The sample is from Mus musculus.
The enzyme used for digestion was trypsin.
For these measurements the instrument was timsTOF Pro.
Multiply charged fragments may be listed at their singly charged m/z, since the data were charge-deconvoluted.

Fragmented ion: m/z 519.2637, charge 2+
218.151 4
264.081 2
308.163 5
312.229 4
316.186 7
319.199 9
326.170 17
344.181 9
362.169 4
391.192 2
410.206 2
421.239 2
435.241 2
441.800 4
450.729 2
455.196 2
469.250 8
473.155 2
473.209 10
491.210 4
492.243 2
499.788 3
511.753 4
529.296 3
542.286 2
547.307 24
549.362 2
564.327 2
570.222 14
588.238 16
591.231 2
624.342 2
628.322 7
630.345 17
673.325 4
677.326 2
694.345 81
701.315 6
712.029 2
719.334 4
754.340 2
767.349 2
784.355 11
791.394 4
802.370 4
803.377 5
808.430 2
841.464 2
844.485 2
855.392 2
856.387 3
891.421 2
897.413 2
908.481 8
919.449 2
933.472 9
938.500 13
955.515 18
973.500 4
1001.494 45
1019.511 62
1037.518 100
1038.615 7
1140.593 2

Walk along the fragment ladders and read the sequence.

The neutral mass calculated from the precursor m/z 519.2637 and charge 2+ is 1036.513 Da.

Starting from water plus a proton (19.018), the y series reads from the C-terminus:
y2 218.151: +199.133 = possibly A + K
y3 319.199: +101.048 = T
y5 547.307: +228.108 = possibly D + L/I, or E + V, or M + P
y6 694.345: +147.038 = M(+15.99)
y? 908.481: +214.136 = possibly L/I + T
Last y ion to MH+: 129.04 = E

Reading the b ions from the N-terminus, with a proton (1.007) as the start:
b? 344.181: +343.174 = an unassigned stretch
b? 491.210: +147.029 = M(+15.99)
b? 719.334: +228.124 = possibly D + L/I, or E + V
b? 891.421: +172.087 = possibly A + T
Between the last b ion and the whole peptide (MH+ - H2O): 128.09 = K

The complement of y 218.151 lies 71.04 from b 891.421: A

These singly charged ions give only part of the sequence: E[214.136 Da]M(ox)[228.124 Da]TAK.

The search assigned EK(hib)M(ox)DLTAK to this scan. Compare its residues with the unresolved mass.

The gap of 214.136 is K(hib), calculated 214.132.
The gap of 228.124 is DL, calculated 228.111.
Whole peptide: calculated 1036.511 Da, measured 1036.513.

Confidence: very likely, 90%
Fragment assignments: 218.151 y2, 316.186 a2, 319.199 y3, 326.170 b2-H2O, 344.181 b2, 473.209 b3-H2O, 491.210 b3, 529.296 y5-H2O, 547.307 y5, 588.238 b4-H2O, 630.345 y6-CH4SO, 677.326 y6-NH3, 694.345 y6, 701.315 b5-H2O, 719.334 b5, 802.370 b6-H2O, 844.485 y7-CH4SO, 891.421 b7, 908.481 y7, 1037.518 precursor